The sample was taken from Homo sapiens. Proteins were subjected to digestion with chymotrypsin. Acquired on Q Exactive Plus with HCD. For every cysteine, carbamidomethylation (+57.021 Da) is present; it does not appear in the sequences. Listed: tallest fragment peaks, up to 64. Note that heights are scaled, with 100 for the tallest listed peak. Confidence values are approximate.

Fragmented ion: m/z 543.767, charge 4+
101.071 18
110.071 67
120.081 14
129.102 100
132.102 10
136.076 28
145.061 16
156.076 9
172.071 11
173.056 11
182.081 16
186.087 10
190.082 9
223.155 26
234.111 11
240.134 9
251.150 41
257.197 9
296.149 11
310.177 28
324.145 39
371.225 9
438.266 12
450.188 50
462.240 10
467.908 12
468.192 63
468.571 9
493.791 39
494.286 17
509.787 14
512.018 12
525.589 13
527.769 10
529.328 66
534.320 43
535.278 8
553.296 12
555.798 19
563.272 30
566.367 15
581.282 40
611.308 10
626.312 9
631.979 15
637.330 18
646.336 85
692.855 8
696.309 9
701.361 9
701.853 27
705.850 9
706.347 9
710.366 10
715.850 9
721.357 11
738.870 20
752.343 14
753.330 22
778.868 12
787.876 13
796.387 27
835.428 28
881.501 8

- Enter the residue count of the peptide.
  Residues: 19.

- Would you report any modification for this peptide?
  No modification to report.

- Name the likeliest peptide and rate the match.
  {"HWGSLDGQGSEHTVDKKKY": "very strong"}

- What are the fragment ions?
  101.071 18 immonium Q
110.071 67 immonium H
120.081 14 ?
129.102 100 ?
132.102 10 ?
136.076 28 immonium Y
145.061 16 internal GS
156.076 9 ?
172.071 11 ?
173.056 11 internal DG
182.081 16 y1
186.087 10 internal GQ
190.082 9 ?
223.155 26 ?
234.111 11 ?
240.134 9 ?
251.150 41 ?
257.197 9 internal KK
296.149 11 a2
310.177 28 y2
324.145 39 b2
371.225 9 ?
438.266 12 y3
450.188 50 b4-H2O
462.240 10 ?
467.908 12 ?
468.192 63 b4
468.571 9 ?
493.791 39 ?
494.286 17 ?
509.787 14 y8^2
512.018 12 ?
525.589 13 ?
527.769 10 ?
529.328 66 ?
534.320 43 ?
535.278 8 ?
553.296 12 ?
555.798 19 ?
563.272 30 b5-H2O
566.367 15 y4
581.282 40 b5
611.308 10 ?
626.312 9 ?
631.979 15 ?
637.330 18 y11-H2O^2
646.336 85 y11^2
692.855 8 ?
696.309 9 b6
701.361 9 y12-H2O^2
701.853 27 y12-NH3^2
705.850 9 ?
706.347 9 ?
710.366 10 y12^2
715.850 9 ?
721.357 11 ?
738.870 20 y13^2
752.343 14 ?
753.330 22 b7
778.868 12 ?
787.876 13 y14-NH3^2
796.387 27 y14^2
835.428 28 ?
881.501 8 y7